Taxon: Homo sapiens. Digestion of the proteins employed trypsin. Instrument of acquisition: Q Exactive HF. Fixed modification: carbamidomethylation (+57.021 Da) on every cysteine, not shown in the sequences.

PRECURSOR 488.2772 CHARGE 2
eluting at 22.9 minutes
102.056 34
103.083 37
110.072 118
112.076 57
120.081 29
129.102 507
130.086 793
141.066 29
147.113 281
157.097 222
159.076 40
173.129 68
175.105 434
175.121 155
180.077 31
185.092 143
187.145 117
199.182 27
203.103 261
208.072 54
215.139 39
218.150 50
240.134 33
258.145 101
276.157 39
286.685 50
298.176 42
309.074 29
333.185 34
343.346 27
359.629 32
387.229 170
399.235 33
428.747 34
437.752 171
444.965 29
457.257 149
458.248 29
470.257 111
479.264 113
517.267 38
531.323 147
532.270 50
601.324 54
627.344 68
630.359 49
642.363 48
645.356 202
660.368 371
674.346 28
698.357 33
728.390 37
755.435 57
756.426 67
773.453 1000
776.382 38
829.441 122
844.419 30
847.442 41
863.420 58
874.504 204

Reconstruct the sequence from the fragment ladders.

A precursor at m/z 488.2772 with charge 2+ means a neutral mass of 974.540 Da.

y ladder as read from the C-terminus, with water plus a proton (19.018) as the base:
y1 147.113: +128.095 = K
y2 276.157: +129.044 = E
y4 531.323: +255.166 = a gap that fits R + V (order open)
y5 660.368: +129.045 = E
y6 773.453: +113.085 = L/I
y7 874.504: +101.051 = T
Going from the last y ion to the whole peptide (MH+): 101.04 = T

b-ion series, N-terminus onward, starting at 1.007 (a proton):
b2 203.103: +202.096 = a gap that fits A + M, or T + T (order open)
b(n) 601.324: +398.221 = a stretch of undetermined residues
b(n) 829.441: +228.117 = a gap that fits D + L/I, or E + V (order open)
Delta mass, final b ion to full peptide (MH+ minus water): 128.10 = K

Given the precursor mass, the b ion at 601.324 and the y ion at 531.323 break bonds that are 156.09 apart: R
Given the precursor mass, the b ion at 601.324 and the y ion at 276.157 break bonds that are 99.07 apart: V

Record: peptide TTLERVEK, matched; mass 974.540 Da, calculated. These steps cannot tell L from I.

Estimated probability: 99%
Peak labels: 102.056 is E immonium, 129.102 is y1-H2O, 130.086 is y1-NH3, 147.113 is y1, 175.105 is a2, 185.092 is b2-H2O, 187.145 is internal TL-CO, 203.103 is b2, 215.139 is internal TL, 258.145 is y2-H2O, 276.157 is y2, 298.176 is b3-H2O, 387.229 is y6++, 399.235 is internal LER, 428.747 is y7-H2O++, 437.752 is y7++, 479.264 is p-H2O++, 531.323 is y4, 601.324 is b5, 642.363 is y5-H2O, 660.368 is y5, 755.435 is y6-H2O, 756.426 is y6-NH3, 773.453 is y6, 829.441 is b7, 874.504 is y7